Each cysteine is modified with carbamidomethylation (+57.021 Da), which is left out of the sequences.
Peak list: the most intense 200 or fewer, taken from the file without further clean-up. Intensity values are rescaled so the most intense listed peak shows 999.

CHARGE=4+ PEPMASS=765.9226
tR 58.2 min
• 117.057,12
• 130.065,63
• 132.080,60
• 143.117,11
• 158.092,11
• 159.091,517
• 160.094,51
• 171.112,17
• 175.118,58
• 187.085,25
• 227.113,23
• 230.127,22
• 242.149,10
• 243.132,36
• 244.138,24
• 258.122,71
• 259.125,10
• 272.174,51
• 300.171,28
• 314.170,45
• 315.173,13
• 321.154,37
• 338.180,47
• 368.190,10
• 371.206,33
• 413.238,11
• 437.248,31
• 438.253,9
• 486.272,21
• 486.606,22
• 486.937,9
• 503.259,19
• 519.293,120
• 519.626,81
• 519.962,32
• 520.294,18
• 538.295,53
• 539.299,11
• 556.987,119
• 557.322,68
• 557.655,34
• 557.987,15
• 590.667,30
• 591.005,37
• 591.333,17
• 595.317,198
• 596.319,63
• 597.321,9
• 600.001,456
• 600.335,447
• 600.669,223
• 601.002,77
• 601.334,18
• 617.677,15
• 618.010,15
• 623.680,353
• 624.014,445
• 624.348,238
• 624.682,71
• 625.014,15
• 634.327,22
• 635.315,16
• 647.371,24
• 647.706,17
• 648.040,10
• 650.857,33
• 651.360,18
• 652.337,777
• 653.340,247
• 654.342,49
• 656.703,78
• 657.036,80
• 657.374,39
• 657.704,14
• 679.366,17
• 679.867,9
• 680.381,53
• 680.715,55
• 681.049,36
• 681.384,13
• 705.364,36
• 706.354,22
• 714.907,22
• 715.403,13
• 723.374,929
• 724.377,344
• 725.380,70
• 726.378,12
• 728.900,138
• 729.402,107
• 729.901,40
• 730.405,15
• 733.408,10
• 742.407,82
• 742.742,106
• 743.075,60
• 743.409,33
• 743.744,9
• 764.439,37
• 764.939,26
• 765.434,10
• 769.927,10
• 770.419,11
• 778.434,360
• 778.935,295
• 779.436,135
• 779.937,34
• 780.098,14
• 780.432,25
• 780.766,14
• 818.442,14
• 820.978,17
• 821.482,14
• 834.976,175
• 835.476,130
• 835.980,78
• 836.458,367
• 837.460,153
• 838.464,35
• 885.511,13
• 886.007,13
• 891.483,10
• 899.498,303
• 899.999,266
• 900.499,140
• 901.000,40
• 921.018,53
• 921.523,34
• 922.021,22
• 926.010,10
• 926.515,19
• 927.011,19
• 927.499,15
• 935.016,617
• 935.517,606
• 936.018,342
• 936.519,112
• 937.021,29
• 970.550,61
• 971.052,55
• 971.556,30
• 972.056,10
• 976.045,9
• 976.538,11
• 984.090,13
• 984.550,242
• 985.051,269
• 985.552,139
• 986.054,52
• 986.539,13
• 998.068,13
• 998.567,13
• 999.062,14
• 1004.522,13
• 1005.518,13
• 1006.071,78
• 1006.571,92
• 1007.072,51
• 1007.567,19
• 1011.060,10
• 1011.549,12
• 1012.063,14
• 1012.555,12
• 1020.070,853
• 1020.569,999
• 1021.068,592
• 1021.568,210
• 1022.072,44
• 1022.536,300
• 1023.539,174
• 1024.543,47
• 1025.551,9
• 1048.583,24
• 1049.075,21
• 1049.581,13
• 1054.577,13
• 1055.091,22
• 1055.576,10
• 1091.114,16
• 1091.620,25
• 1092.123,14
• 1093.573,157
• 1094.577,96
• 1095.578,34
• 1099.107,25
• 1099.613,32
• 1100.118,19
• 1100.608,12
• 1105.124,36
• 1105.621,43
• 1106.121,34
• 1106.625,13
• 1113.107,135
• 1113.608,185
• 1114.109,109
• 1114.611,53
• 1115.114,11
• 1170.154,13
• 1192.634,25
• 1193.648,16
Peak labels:
175.118	y1 +R
338.180	y2 +Y
437.248	y3 +V
538.295	y4 +T
595.317	y5 +G
652.337	y6 +G
723.374	y7 +A
836.458	y8 +L
1022.536	y9 +W
1093.573	y10 +A
1192.634	y11 +V
650.857	b11^2
679.366	b12^2 +G
728.900	b13^2 +V
486.272	b13^3
778.434	b14^2 +V
519.293	b14^3
834.976	b15^2 +L
556.987	b15^3
899.498	b16^2 +E
600.001	b16^3
935.016	b17^2 +A
623.680	b17^3
984.550	b18^2 +V
656.703	b18^3
1020.070	b19^2 +A
680.381	b19^3
1113.107	b20^2 +W
742.407	b20^3
780.098	b21^3 +L
158.092	y1-17
321.154	y2-17
634.327	y6-18
635.315	y6-17
705.364	y7-18
706.354	y7-17
818.442	y8-18
1004.522	y9-18
1005.518	y9-17
503.259	y9-17^2
227.113	b2-17
770.419	b7-17
769.927	b14-17^2
926.010	b17-18^2
976.045	b18-17^2
1011.060	b19-18^2
1011.549	b19-17^2
143.117	int. AV-28
171.112	int. AV
230.127	int. AW-28
242.149	int. AVA
243.132	int. LE
258.122	int. AW
272.174	int. WL-28
300.171	int. WL
314.170	int. LEA
371.206	int. AWL
413.238	int. VLEA
159.091	immonium W
160.094	immonium W M+1
259.125	int. AW M+1
315.173	int. LEA M+1
438.253	y3 M+1
486.606	b13^3 M+1
486.937	b13^3 M+2
519.626	b14^3 M+1
519.962	b14^3 M+2
520.294	b14^3 M+3
539.299	y4 M+1
557.322	b15^3 M+1
557.655	b15^3 M+2
557.987	b15^3 M+3
596.319	y5 M+1
597.321	y5 M+2
600.335	b16^3 M+1
600.669	b16^3 M+2
601.002	b16^3 M+3
624.014	b17^3 M+1
624.348	b17^3 M+2
624.682	b17^3 M+3
651.360	b11^2 M+1
653.340	y6 M+1
654.342	y6 M+2
657.036	b18^3 M+1
657.374	b18^3 M+2
657.704	b18^3 M+3
679.867	b12^2 M+1
680.715	b19^3 M+1
681.049	b19^3 M+2
681.384	b19^3 M+3
724.377	y7 M+1
725.380	y7 M+2
726.378	y7 M+3
729.402	b13^2 M+1
729.901	b13^2 M+2
730.405	b13^2 M+3
742.742	b20^3 M+1
743.075	b20^3 M+2
743.409	b20^3 M+3
778.935	b14^2 M+1
779.436	b14^2 M+2
779.937	b14^2 M+3
780.432	b21^3 M+1
780.766	b21^3 M+2
835.476	b15^2 M+1
835.980	b15^2 M+2
837.460	y8 M+1
838.464	y8 M+2
899.999	b16^2 M+1
900.499	b16^2 M+2
901.000	b16^2 M+3
926.515	b17-18^2 M+1
927.011	b17-18^2 M+2
935.517	b17^2 M+1
936.018	b17^2 M+2
936.519	b17^2 M+3
985.051	b18^2 M+1
985.552	b18^2 M+2
986.054	b18^2 M+3
1020.569	b19^2 M+1
1021.068	b19^2 M+2
1021.568	b19^2 M+3
1023.539	y9 M+1
1024.543	y9 M+2
1025.551	y9 M+3
1094.577	y10 M+1
1095.578	y10 M+2
1113.608	b20^2 M+1
1114.109	b20^2 M+2
1114.611	b20^2 M+3
Leading candidate: SRPLPVHVREEGVVLEAVAWLAGGTVYR (99%)
Mods: none; Mass error: -1.8 ppm; Share of listed intensity explained: 91%; Protein match: Immunoglobulin superfamily member 8 (IGSF8, Q969P0); Taxon: Homo sapiens; Residues whose order the peaks leave open: S1-E11

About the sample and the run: The sample analysed here came from Homo sapiens. Peptides were produced with trypsin as the protease. Precursors were fragmented using HCD.